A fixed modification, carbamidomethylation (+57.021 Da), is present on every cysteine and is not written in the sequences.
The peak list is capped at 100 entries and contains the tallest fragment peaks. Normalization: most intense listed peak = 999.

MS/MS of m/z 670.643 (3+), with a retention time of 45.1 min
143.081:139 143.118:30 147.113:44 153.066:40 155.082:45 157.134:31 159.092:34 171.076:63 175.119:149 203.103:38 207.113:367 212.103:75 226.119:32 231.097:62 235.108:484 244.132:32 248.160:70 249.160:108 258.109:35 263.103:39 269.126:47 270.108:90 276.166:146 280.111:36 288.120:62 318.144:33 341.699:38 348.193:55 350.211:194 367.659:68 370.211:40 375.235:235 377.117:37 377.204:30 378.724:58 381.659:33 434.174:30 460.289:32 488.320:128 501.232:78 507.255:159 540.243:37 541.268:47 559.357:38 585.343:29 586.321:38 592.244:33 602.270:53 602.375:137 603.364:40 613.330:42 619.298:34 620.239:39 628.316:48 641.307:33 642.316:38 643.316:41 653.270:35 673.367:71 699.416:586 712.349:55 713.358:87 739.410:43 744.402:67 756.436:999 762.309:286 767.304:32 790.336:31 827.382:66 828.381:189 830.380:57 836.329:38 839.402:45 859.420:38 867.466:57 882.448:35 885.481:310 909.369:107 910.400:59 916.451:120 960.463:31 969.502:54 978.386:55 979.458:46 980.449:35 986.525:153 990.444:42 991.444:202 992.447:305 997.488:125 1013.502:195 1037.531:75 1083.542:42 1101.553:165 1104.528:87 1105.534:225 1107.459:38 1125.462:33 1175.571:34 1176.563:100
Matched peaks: 143.081 = b2, 155.082 = internal-GP, 175.119 = y1, 203.103 = internal-TE-28, 212.103 = internal-PN, 231.097 = internal-TE, 235.108 = internal-FS[Formyl]-28, 258.109 = b3, 263.103 = internal-FS[Formyl], 269.126 = internal-GPN, 270.108 = internal-TEG-18, 276.166 = y2, 288.120 = internal-TEG, 341.699 = y6-17^2, 350.211 = y6^2, 370.211 = y7-17^2, 375.235 = y3, 378.724 = y7^2, 381.659 = b7^2, 488.320 = y4, 501.232 = b5, 699.416 = y6, 739.410 = y7-17, 756.436 = y7, 762.309 = b7, 867.466 = y8-18, 885.481 = y8, 909.369 = b8, 969.502 = y9-17, 986.525 = y9, 1083.542 = y10-18, 1101.553 = y10, 1125.462 = b10
Proposed sequence: AADKDTCFS[Formyl]TEGPNLVTR
Certainty: highly likely
Lower-ranked matches: none in contention
Modifications: formylation on S9 | Chemical formula: C83H132N24O32S | Intensity explained: 52% | Bonds covered: 13 of 17 | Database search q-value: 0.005 | Species: Mus musculus | Observed mass: 2008.907 Da | Residues whose order the peaks leave open: K4-D5, T6-C7, P13-N14

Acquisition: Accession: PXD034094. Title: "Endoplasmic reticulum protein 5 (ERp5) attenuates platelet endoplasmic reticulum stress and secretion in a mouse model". The analysed material came from Mus musculus. Conditions of this sample: genotype: wild type; material: platelet releasate; treatment: thrombin 0.5 U/ml; time: 5 min; sex: male. Digestion was done with trypsin. Spectra from Q Exactive HF, fragmentation method HCD.